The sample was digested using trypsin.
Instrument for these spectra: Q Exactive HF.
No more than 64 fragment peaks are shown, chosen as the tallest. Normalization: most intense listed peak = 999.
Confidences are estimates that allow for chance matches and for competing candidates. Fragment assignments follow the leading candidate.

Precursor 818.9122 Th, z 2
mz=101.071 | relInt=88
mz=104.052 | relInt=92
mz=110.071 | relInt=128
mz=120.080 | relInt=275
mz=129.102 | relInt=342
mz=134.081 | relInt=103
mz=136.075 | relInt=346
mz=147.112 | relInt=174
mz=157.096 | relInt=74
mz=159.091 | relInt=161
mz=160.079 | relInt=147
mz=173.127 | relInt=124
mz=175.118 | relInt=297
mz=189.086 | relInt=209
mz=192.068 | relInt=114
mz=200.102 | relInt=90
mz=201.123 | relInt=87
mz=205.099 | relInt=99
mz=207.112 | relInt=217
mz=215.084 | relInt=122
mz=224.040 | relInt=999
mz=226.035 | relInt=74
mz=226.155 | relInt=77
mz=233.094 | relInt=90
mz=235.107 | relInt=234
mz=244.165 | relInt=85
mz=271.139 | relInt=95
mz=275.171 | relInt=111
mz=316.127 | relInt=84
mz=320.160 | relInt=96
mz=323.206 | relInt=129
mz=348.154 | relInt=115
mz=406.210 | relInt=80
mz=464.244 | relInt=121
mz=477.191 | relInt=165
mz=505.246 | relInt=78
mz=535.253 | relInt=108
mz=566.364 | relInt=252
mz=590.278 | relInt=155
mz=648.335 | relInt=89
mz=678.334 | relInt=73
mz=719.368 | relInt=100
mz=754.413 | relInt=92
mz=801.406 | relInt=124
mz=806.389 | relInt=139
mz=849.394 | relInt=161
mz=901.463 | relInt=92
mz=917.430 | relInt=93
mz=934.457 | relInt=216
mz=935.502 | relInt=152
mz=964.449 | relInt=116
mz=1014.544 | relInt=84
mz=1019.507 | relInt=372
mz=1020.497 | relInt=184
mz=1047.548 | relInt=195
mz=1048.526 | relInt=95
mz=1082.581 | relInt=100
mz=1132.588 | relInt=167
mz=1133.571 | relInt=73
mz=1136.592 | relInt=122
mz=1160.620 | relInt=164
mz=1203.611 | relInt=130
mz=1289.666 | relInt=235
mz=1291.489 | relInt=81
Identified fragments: y1 +R = 175.118, y7 = 849.394, y9 +GL = 1019.507, y11 +AL = 1203.611, b2 +YA = 235.107, b5 +AQA = 505.246, b11 = 1132.588, a2 = 207.112, AAQ internal = 271.139, imm Q = 101.071, imm M = 104.052, imm Y = 136.075, imm W = 159.091
Top candidate: YAAQALGLTGWQAMR
Certainty: very likely, 90%
Modified residues: none | Explained intensity: 25% | Bonds covered: 7 of 14 | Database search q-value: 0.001 | Observed mass: 1635.810 Da